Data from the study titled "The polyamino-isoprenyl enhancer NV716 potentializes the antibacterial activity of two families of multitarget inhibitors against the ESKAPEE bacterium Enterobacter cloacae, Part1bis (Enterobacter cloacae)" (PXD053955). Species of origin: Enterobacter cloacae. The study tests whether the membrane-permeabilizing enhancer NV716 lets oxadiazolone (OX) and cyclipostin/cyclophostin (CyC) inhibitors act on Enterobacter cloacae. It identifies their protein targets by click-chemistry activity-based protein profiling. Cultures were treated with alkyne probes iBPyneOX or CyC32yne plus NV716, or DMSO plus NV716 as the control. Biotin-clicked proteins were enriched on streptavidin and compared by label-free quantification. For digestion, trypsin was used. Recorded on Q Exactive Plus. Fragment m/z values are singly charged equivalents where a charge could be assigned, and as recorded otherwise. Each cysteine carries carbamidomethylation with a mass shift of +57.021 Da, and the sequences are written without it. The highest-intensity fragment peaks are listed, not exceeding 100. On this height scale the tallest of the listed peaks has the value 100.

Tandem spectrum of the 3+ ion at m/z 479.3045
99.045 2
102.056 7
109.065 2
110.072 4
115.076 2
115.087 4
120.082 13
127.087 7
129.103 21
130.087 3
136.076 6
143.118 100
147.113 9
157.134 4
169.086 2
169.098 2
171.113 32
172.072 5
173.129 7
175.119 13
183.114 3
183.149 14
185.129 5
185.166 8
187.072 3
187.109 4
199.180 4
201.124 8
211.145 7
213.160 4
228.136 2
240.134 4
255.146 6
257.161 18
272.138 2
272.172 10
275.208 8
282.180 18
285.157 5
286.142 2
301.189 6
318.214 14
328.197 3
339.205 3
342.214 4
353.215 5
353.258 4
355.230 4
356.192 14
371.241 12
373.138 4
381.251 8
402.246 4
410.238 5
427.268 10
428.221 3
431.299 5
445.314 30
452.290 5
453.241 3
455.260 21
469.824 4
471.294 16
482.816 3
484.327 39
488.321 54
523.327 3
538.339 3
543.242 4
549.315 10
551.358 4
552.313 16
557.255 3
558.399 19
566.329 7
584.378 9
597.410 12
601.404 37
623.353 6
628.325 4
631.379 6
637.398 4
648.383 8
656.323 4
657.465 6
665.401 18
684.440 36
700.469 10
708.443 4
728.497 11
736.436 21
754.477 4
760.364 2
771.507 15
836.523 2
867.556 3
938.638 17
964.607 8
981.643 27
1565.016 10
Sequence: AVGGGLPLAVLGIK(carb)K, probability 90%
Modifications: carbamylation on K14
Theoretical neutral mass: 1434.8922 Da
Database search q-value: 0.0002
Neutral mass: 1434.892 Da
Order not shown by the fragments: A1-V2, G5-L6
Peak labels: 147.113 is y(1)+ | 318.214 is y(2)+ | 431.299 is y(3)+ | 488.321 is y(4)+ | 601.404 is y(5)+ | 700.469 is y(6)+ | 771.507 is y(7)+ | 981.643 is y(9)+ | 171.113 is b(2)+ | 228.136 is b(3)+ | 285.157 is b(4)+ | 455.260 is b(6)+ | 552.313 is b(7)+ | 665.401 is b(8)+ | 736.436 is b(9)+ | 129.103 is y(1)-H2O+ | 130.087 is y(1)-NH3+ | 301.189 is y(2)-NH3+ | 471.294 is y(4)-NH3+ | 584.378 is y(5)-NH3+ | 754.477 is y(7)-NH3+ | 867.556 is y(8)-NH3+ | 964.607 is y(9)-NH3+ | 482.816 is y(9)-NH3++ | 143.118 is a(2)+ | 257.161 is a(4)+ | 427.268 is a(6)+ | 708.443 is a(9)+ | 157.134 is internal-LA-CO | 172.072 is internal-GGG | 183.149 is internal-LP-CO | 185.129 is internal-LA | 185.166 is internal-VL-CO | 211.145 is internal-LP | 213.160 is internal-VL | 282.180 is internal-PLA | 342.214 is internal-GIK(carb) | 381.251 is internal-GLPL | 551.358 is internal-PLAVLG